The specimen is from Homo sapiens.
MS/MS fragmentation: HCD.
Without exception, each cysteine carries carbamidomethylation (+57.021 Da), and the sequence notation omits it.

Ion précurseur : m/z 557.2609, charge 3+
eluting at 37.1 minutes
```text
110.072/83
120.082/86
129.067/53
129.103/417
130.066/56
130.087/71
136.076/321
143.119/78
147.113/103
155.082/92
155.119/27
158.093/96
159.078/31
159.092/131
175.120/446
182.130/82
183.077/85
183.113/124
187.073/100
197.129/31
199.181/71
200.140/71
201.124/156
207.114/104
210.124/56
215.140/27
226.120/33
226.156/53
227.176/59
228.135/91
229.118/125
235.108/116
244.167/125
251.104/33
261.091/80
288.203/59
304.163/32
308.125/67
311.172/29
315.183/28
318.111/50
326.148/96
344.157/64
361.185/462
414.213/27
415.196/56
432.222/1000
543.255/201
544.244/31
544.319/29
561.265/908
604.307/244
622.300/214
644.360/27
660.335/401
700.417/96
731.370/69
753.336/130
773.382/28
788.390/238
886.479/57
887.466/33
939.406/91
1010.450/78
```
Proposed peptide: KWSGYMEGAVEAGER
Confidence: high, 99%
Close rivals: none
PTMs: none | Calculated monoisotopic mass: 1668.7566 Da | Backbone bonds with an ion: 11 of 14 | Protein: Amine oxidase [flavin-containing] A (MAOA, P21397) | Species: Homo sapiens | Precursor neutral mass: 1668.761 Da | Order not fixed by the main ion series: K1-W2, S3-Y5
Fragment ions:
```text
110.072/83 (none)
120.082/86 (none)
129.067/53 (int. GA)
129.103/417 (none)
130.066/56 (none)
130.087/71 (none)
136.076/321 (imm(Y))
143.119/78 (none)
147.113/103 (none)
155.082/92 (none)
155.119/27 (none)
158.093/96 (b2++)
159.078/31 (int. EG-CO)
159.092/131 (imm(W))
175.120/446 (y1)
182.130/82 (none)
183.077/85 (none)
183.113/124 (none)
187.073/100 (int. EG)
197.129/31 (none)
199.181/71 (none)
200.140/71 (none)
201.124/156 (int. VE-CO)
207.114/104 (none)
210.124/56 (none)
215.140/27 (none)
226.120/33 (none)
226.156/53 (none)
227.176/59 (none)
228.135/91 (int. GAV)
229.118/125 (int. VE)
235.108/116 (none)
244.167/125 (none)
251.104/33 (none)
261.091/80 (int. ME)
288.203/59 (none)
304.163/32 (y2)
308.125/67 (int. SGY)
311.172/29 (none)
315.183/28 (b2)
318.111/50 (int. MEG)
326.148/96 (none)
344.157/64 (y3-NH3)
361.185/462 (y3)
414.213/27 (y4-H2O)
415.196/56 (y4-NH3)
432.222/1000 (y4)
543.255/201 (y5-H2O)
544.244/31 (none)
544.319/29 (none)
561.265/908 (y5)
604.307/244 (none)
622.300/214 (b5)
644.360/27 (none)
660.335/401 (y6)
700.417/96 (none)
731.370/69 (y7)
753.336/130 (b6)
773.382/28 (none)
788.390/238 (y8)
886.479/57 (none)
887.466/33 (none)
939.406/91 (b8)
1010.450/78 (b9)
```